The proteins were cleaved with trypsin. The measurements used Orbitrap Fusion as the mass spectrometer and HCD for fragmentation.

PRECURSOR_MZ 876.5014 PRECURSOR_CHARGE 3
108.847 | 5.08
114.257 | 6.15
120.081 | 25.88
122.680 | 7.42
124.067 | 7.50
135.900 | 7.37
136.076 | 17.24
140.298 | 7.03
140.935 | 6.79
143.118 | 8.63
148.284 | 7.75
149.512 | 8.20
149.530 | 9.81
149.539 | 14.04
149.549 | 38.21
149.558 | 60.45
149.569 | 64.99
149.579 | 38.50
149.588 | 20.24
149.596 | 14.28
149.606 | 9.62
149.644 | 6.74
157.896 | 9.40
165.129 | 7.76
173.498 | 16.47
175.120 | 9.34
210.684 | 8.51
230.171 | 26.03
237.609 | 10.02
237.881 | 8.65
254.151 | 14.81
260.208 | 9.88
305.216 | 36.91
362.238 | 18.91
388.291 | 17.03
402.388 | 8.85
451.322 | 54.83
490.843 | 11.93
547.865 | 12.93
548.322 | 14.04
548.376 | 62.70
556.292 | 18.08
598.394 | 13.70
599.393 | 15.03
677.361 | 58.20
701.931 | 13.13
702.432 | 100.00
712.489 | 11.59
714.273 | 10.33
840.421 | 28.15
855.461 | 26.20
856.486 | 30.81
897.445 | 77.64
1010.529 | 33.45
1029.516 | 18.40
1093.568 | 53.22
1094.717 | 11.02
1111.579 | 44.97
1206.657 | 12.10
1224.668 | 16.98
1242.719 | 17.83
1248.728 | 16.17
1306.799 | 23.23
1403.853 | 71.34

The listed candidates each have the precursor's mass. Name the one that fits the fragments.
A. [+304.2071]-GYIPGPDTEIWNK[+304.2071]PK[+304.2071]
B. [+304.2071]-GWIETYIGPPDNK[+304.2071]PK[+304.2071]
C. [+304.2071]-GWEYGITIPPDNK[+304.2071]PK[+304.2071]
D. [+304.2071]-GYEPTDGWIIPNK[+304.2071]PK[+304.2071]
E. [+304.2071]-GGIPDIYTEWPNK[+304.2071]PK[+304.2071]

Option C: [+304.2071]-GWEYGITIPPDNK[+304.2071]PK[+304.2071]. Matched fragment ions of the b and y series: 6 for A, 11 for B, 16 for C, 6 for D and 6 for E.

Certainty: secure, 99%
Fragment assignments: y7(2+) = 702.432 | b5 = 897.445 | y7 = 1403.853 | y2 = 548.376 | b3 = 677.361 | y1 = 451.322 | b7-18 = 1093.568 | b7 = 1111.579 | whole tag = 305.216 | b6 = 1010.529 | int. PPDNK[+304.2071] = 856.486 | b4 = 840.421 | y6 = 1306.799 | b1 = 362.238 | imm. Y = 136.076 | b8 = 1224.668 | b2 = 548.322 | y4(2+) = 547.865 | b8-18 = 1206.657 | y3(2+) = 490.843 | y4 = 1094.717